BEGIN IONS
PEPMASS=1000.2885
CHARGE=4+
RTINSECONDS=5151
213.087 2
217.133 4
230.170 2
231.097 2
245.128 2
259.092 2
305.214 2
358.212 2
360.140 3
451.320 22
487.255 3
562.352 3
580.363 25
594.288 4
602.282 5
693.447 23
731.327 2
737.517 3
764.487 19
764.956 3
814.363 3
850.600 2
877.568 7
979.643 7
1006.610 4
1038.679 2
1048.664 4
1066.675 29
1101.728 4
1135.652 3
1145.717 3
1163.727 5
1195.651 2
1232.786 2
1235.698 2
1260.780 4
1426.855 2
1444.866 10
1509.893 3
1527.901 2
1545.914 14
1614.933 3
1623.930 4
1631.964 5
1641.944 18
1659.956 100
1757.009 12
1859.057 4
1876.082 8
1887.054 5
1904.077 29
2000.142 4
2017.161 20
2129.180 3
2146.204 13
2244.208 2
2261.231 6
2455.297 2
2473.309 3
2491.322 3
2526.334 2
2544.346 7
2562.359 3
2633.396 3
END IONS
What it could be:
  [+304.2071]-K[+304.2071]LESPPPSTNPFLEDETAAETEELALEK[+304.2071] | 0.99
Modifications: a TMTpro tag on the N-terminus, a TMTpro tag on K1 and a TMTpro tag on K28
Molecular formula: C159[13C]21H288N34[15N]6O60
Matched intensity: 94%
Cleavages seen: 25 of 27
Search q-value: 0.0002
Source protein: Vacuolar protein sorting-associated protein 53 homolog (Vps53, A6HGU5)
Residues: 374-401
Fragment annotation:
- 213.087: internal-ET-H2O
- 217.133: internal-PF-CO
- 231.097: internal-ET
- 245.128: internal-PF
- 259.092: internal-EE
- 305.214: tag ion
- 358.212: internal-PFL
- 360.140: internal-ETE
- 451.320: y1
- 487.255: internal-PFLE
- 562.352: y2-H2O
- 580.363: y2
- 594.288: internal-PPPSTN
- 602.282: internal-PFLED
- 693.447: y3
- 731.327: internal-PFLEDE
- 737.517: b1
- 764.487: y4
- 850.600: b2
- 877.568: y5
- 979.643: b3
- 1006.610: y6
- 1038.679: a4
- 1048.664: b4-H2O
- 1066.675: b4
- 1135.652: y7
- 1145.717: b5-H2O
- 1163.727: b5
- 1195.651: b16++
- 1232.786: a6
- 1260.780: b6
- 1426.855: b8-H2O
- 1444.866: b8
- 1527.901: b9-H2O
- 1545.914: b9
- 1631.964: a10
- 1641.944: b10-H2O
- 1659.956: b10
- 1757.009: b11
- 1876.082: a12
- 1887.054: b12-NH3
- 1904.077: b12
- 2000.142: b13-NH3
- 2017.161: b13
- 2129.180: b14-NH3
- 2146.204: b14
- 2244.208: b15-NH3
- 2261.231: b15
- 2473.309: b17-H2O
- 2491.322: b17
- 2544.346: b18-H2O
- 2562.359: b18
- 2633.396: b19

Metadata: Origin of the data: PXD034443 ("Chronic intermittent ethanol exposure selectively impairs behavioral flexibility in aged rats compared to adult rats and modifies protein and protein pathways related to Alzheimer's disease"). The sample derives from Rattus norvegicus. Recorded for this sample: material: hippocampus; time: aged (70 weeks old at start); tmt mix: ethanol gavage and water gavage rats; fraction: 20. Protease used: trypsin. MS/MS acquired on Q Exactive HF.